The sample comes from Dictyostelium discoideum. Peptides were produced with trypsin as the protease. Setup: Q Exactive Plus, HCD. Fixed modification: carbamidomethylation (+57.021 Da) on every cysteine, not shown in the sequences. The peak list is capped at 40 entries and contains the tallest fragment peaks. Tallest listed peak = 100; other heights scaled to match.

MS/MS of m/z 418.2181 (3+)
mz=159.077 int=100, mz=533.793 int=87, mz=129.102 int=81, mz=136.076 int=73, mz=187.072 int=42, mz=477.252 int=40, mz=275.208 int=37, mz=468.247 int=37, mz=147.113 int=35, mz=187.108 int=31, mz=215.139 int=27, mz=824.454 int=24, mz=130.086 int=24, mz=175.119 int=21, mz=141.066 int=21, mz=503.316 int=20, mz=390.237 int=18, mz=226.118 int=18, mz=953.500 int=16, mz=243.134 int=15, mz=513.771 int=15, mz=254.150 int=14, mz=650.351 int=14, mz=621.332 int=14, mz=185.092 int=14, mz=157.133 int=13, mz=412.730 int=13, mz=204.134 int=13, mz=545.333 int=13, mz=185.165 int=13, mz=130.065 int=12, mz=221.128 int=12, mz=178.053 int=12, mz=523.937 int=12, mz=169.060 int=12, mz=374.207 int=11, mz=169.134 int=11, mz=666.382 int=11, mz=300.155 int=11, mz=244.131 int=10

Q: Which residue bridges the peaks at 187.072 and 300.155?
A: Measured gap 113.083 versus residue mass 113.084: a match to leucine or isoleucine (L/I).

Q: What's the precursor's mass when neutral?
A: The neutral mass is 1251.632 Da, from (m/z − 1.00728) × 3.

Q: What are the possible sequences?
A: DAIEGTYIDKK
Confidence: 0.99

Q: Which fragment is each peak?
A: a2 = 159.077, y9 2+ = 533.793, y1-H2O = 129.102, imm Y = 136.076, b2 = 187.072, y8 2+ = 477.252, y2 = 275.208, y8-H2O 2+ = 468.247, y1 = 147.113, y3-NH3 2+ = 187.108, internal IE-CO = 215.139, y7 = 824.454, y1-NH3 = 130.086, y4 = 503.316, y3 = 390.237, y8 = 953.500, internal IE = 243.134, y7 2+ = 412.730, b2-H2O = 169.060, y5 = 666.382, b3 = 300.155, internal DK = 244.131